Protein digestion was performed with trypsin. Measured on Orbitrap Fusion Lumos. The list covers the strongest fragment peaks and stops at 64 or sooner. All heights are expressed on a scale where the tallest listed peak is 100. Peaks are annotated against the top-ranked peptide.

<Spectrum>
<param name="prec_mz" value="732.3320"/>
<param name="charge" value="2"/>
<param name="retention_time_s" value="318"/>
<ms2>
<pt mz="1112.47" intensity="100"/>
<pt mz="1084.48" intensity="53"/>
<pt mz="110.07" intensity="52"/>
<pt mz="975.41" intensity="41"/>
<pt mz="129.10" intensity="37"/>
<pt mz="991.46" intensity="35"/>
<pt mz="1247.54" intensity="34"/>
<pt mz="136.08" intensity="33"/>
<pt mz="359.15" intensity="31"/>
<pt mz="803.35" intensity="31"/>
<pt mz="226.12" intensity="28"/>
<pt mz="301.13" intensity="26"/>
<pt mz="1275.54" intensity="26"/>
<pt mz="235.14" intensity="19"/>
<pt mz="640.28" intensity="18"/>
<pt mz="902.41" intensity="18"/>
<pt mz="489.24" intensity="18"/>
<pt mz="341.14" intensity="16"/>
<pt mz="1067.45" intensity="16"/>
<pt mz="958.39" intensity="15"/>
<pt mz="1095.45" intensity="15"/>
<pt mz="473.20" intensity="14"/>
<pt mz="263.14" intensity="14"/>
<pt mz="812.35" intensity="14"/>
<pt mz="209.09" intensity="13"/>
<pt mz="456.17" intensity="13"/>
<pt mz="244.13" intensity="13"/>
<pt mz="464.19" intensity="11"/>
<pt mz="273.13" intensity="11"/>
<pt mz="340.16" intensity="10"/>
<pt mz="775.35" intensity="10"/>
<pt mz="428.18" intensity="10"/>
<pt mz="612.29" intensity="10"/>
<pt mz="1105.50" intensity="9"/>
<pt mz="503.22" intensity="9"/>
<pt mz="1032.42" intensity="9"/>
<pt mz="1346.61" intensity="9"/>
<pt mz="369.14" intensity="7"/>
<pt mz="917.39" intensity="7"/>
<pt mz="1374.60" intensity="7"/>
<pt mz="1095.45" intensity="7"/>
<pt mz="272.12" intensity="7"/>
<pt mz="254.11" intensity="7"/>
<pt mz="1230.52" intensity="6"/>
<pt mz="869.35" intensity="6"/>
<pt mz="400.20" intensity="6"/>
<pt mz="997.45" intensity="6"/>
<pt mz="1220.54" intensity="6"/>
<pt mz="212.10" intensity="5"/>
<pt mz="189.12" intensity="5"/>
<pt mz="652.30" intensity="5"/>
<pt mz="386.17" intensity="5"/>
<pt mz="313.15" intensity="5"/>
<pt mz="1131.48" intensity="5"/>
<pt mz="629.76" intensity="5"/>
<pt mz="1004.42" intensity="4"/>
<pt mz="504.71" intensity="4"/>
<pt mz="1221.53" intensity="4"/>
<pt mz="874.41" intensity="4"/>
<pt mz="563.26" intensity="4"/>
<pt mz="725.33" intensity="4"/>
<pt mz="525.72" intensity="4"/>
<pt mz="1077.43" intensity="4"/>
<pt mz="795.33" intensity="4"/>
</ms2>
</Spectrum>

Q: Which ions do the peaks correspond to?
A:
- H immonium, 110.07
- Y immonium, 136.08
- y2, 189.12
- internal NP, 212.10
- b2-H2O, 226.12
- internal YV-CO, 235.14
- b2, 244.13
- internal YV, 263.14
- internal YH-CO, 273.13
- internal YH, 301.13
- internal PNQ, 340.16
- b3-H2O, 341.14
- b3, 359.15
- internal HYV, 400.20
- b4-NH3, 456.17
- internal YHY, 464.19
- b4, 473.20
- y4, 489.24
- internal PNQY, 503.22
- internal YHYV, 563.26
- b10-NH3++, 629.76
- internal PNQYH, 640.28
- y5, 652.30
- b7-NH3, 795.33
- internal PNQYHY, 803.35
- b7, 812.35
- b8-NH3, 958.39
- b8, 975.41
- y8, 991.46
- a9, 1084.48
- b9-NH3, 1095.45
- y9, 1105.50
- b9, 1112.47
- a10, 1247.54
- b10, 1275.54
- a11, 1346.61
- b11, 1374.60

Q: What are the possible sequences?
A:
- DKDNPNQYHYVA | 0.99

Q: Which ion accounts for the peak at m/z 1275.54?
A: The peak at m/z 1275.54 belongs to b10, i.e. the first 10 residues (DKDNPNQYHY), charge 1+.

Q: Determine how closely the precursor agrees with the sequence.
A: Taking 732.3311 as the calculated m/z, the error equals +1.2 ppm.

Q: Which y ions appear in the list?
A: y2, y4, y5, y8 and y9.